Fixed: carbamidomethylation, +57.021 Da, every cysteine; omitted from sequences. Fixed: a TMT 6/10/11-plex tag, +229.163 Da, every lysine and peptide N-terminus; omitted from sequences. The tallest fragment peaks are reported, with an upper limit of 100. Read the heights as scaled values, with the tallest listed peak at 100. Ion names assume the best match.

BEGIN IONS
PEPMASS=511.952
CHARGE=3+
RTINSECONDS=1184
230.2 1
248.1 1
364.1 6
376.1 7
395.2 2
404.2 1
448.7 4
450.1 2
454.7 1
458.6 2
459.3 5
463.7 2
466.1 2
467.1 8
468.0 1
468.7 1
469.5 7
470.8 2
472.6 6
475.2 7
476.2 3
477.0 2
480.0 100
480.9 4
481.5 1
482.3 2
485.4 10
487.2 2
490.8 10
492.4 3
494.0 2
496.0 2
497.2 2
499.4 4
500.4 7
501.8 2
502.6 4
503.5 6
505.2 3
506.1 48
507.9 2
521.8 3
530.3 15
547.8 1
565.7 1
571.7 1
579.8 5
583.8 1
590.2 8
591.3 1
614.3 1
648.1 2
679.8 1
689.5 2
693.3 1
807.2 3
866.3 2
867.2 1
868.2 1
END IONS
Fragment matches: 376.1 = y1, 475.2 = y2, 590.2 = y3, 364.1 = y4²⁺, 502.6 = y6²⁺, 807.2 = b5, 472.6 = b6²⁺, 579.8 = b8²⁺, 530.3 = b7²⁺ or b3, 506.1 = parent-H2O³⁺, 591.3 = y3 isotope
Peptide: ATQYNHDVK
Match confidence: firm
PTMs: only the fixed ones
Calculated monoisotopic mass: 1532.8353 Da
Matched intensity: 32%
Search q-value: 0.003
From protein: Afadin- and alpha-actinin-binding protein (Ssx2ip, Q8VC66)
Location: 191-199
Residues whose order the peaks leave open: A1-Q3, Y4-N5

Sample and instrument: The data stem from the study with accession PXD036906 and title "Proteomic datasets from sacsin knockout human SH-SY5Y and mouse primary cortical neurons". Sample species: Mus musculus. For digestion, trypsin was used. Ion dissociation was performed by CID. Fragment m/z values are accurate only to about 0.5.